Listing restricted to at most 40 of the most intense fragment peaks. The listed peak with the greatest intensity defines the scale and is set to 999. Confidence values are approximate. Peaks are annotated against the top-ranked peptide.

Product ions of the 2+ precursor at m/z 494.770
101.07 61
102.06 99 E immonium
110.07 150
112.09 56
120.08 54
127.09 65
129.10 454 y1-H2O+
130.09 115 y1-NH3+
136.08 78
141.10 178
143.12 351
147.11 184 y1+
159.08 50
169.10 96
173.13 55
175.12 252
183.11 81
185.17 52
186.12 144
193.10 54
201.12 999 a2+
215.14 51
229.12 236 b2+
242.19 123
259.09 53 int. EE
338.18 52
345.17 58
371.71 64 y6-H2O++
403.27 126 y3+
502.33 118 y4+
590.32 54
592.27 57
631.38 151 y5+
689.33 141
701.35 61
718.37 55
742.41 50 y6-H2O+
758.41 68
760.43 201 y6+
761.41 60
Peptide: DLEEVK(+57.02)AK
Posterior probability: 50%
Could also be: DLEEVKQK, 25%
Neutral mass: 987.525 Da

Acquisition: Protein digestion was performed with trypsin. The peptides were measured on Q Exactive HF-X.